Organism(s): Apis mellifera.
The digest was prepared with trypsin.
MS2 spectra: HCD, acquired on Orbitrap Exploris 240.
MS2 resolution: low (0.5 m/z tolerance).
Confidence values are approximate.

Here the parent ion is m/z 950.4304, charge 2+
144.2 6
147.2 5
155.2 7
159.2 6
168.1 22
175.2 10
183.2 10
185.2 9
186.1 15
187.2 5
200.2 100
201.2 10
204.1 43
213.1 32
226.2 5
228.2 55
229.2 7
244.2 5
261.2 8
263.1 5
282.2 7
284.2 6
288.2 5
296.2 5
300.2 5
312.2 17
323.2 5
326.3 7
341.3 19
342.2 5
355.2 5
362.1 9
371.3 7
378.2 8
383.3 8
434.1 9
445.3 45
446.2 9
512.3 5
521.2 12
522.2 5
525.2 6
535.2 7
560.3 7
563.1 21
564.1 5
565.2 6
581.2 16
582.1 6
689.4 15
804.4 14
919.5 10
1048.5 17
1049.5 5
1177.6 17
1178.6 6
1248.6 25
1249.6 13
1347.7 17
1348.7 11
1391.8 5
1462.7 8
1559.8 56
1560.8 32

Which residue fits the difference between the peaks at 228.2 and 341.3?
A difference of 113.1 is observed; it matches leucine or isoleucine (L/I), residue mass 113.1.

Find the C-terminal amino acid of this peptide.
Arginine [R].

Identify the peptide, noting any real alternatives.
NILPDVAEEDDEDGNVR
Reliability: 99%

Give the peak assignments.
y1 = 175.2, y4 = 445.3, y5 = 560.3, y6 = 689.4, y7 = 804.4, y8 = 919.5, y9 = 1048.5, y10 = 1177.6, y11 = 1248.6, y12 = 1347.7, y13 = 1462.7, y14 = 1559.8, b2 = 228.2, b3 = 341.3, y3-17 = 371.3, b3-18 = 323.2, a2 = 200.2, y4+i = 446.2, y9+i = 1049.5, y10+i = 1178.6, y11+i = 1249.6, y12+i = 1348.7, y14+i = 1560.8

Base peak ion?
The ion a2 accounts for m/z 200.2: the first 2 residues (NI), charge 1+, minus CO.

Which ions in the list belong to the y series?
y1, y4, y5, y6, y7, y8, y9, y10, y11, y12, y13 and y14.